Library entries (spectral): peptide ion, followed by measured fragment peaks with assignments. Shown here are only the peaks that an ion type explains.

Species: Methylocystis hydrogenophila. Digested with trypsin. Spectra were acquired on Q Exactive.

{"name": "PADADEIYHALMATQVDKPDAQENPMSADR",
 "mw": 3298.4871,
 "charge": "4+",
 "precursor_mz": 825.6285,
 "ms2": [[230.113,11,"internal-TQ"],[284.124,34,"b3"],[338.658,15,"y6++"],[355.161,11,"b4"],[448.214,21,"y4"],[470.188,18,"b5"],[506.722,55,"b9++"],[542.241,81,"b10++"],[579.255,11,"y5"],[598.783,43,"b11++"],[664.301,17,"b12++"],[665.790,21,"y12++"],[676.308,78,"y6"],[699.822,14,"b13++"],[712.313,16,"b7"],[729.834,23,"y13++"],[741.339,15,"b14-H2O++"],[787.348,13,"y14++"],[790.351,32,"y7"],[821.378,15,"precursor-NH3++++"],[821.623,19,"precursor-NH3++++ M+1"],[836.876,15,"y15++"],[875.378,21,"b8"],[892.401,12,"y16-NH3++"],[919.391,23,"y8"],[951.436,28,"y17++"],[986.955,37,"y18++"],[1052.475,43,"y19++"],[1109.016,28,"y20++"],[1118.490,28,"y10"],[1144.537,32,"y21++"],[1196.558,16,"b11"],[1213.067,16,"y22++"],[1330.570,100,"y12"],[1573.687,12,"y14"]]}
P(correct): 99%

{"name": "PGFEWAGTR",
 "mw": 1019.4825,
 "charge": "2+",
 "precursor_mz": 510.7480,
 "ms2": [[102.055,1,"Imm-E"],[112.087,1,"Imm-R-NH3"],[120.081,29,"Imm-F"],[127.087,22,"a2"],[155.081,84,"b2"],[158.093,1,"y1-NH3"],[159.091,4,"Imm-W"],[175.119,12,"y1"],[177.102,5,"internal-GF-CO"],[205.097,4,"internal-GF"],[249.123,4,"internal-FE-CO"],[274.155,6,"a3"],[276.166,2,"y2"],[277.118,7,"internal-FE"],[302.150,24,"b3"],[316.128,1,"internal-EW"],[316.161,3,"y3-NH3"],[333.188,18,"y3"],[334.140,4,"internal-GFE"],[387.201,2,"y4-NH3"],[403.196,8,"a4"],[404.225,32,"y4"],[413.181,1,"b4-H2O"],[431.192,19,"b4"],[433.714,1,"y7++"],[501.744,5,"precursor-H2O++"],[573.282,4,"y5-NH3"],[589.278,3,"a5"],[590.304,64,"y5"],[617.275,1,"b5"],[688.307,3,"b6"],[701.331,4,"y6-H2O"],[719.346,42,"y6"],[866.415,41,"y7"],[905.423,3,"y8-H2O"],[923.436,100,"y8"]]}
P(correct): 99%

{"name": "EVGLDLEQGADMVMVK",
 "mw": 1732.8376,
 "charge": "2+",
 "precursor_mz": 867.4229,
 "ms2": [[129.102,32,"y1-H2O"],[130.086,21,"y1-NH3"],[147.113,44,"y1"],[201.124,73,"a2"],[211.108,31,"b2-H2O"],[229.118,39,"b2"],[246.181,22,"y2"],[268.128,20,"b3-H2O"],[286.140,89,"b3"],[377.221,43,"y3"],[381.212,21,"b4-H2O"],[476.288,32,"y4"],[496.238,46,"b5-H2O"],[607.327,29,"y5"],[850.417,100,"y8"],[961.453,47,"y9-NH3"],[978.471,52,"y9"],[1107.522,70,"y10"],[1220.605,34,"y11"],[1335.630,58,"y12"],[1505.729,29,"y14"],[1506.720,31,"y14 M+1"]]}
P(correct): 99%

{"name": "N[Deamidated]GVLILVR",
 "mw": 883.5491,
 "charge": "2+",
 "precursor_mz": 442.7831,
 "ms2": [[72.081,100,"Imm-V"],[86.097,57,"Imm-L/I"],[88.040,5,"a1"],[129.103,4,"internal-GV-CO"],[145.061,2,"a2"],[157.097,1,"internal-GV"],[173.056,13,"b2"],[175.119,21,"y1"],[185.165,8,"internal-VL-CO"],[199.181,11,"internal-LI-CO"],[213.161,4,"internal-VL"],[227.176,6,"internal-LI"],[244.129,14,"a3"],[257.161,4,"y2-NH3"],[272.124,32,"b3"],[274.187,6,"y2"],[370.247,4,"y3-NH3"],[385.210,5,"b4"],[387.271,27,"y3"],[500.355,44,"y4"],[613.440,69,"y5"],[712.512,2,"y6"]]}
P(correct): 99%